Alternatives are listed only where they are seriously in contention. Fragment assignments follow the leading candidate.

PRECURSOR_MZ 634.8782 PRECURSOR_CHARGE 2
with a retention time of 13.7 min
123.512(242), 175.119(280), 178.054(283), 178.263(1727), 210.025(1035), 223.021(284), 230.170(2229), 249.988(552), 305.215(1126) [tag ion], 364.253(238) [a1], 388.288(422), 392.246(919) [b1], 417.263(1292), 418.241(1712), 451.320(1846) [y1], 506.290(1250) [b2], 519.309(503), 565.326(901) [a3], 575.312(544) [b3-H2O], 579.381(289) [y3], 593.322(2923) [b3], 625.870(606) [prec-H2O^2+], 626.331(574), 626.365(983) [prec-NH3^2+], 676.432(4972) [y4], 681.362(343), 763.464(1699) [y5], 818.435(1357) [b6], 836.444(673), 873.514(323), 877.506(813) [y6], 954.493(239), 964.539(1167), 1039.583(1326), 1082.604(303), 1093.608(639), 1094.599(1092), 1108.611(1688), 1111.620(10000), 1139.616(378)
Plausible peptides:
1. [+304.2071]-SNSPAGK[+304.2071]: very weak
2. [+304.2071]-SGGPSQK[+304.2071]: very weak
3. [+304.2071]-SNSAPGK[+304.2071]: very weak

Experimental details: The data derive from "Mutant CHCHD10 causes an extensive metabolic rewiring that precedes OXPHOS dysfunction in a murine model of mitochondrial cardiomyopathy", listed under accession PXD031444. Biological source: Mus musculus. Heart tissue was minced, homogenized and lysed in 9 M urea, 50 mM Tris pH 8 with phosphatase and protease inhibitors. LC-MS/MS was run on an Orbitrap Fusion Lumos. Conditions of this sample: material: heart. The proteins underwent trypsin digestion. Tandem mass spectra were obtained on Orbitrap Fusion Lumos by means of HCD fragmentation.